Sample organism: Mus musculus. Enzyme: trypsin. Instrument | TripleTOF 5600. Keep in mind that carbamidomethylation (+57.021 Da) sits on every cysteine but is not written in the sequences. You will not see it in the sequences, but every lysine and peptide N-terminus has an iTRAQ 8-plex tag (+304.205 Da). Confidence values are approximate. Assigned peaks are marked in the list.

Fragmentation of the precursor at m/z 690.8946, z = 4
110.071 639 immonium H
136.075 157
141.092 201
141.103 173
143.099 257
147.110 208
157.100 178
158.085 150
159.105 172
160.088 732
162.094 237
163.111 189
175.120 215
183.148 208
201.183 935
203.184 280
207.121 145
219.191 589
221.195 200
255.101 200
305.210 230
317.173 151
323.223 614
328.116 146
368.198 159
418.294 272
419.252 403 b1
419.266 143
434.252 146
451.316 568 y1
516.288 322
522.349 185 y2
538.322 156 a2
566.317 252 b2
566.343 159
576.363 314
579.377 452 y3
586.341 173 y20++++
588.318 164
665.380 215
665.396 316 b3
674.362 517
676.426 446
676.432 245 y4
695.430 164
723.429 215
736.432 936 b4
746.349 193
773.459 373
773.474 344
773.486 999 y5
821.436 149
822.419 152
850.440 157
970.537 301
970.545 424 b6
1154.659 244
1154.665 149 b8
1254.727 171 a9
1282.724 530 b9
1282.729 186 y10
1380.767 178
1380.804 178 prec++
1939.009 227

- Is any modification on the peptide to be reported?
  No.

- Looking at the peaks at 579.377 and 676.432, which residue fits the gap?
  The step is 97.055; proline (P) has residue mass 97.053 and matches it.

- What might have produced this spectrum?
  1) NFVAPHLAQPVGNQPLPPGAK [0.99]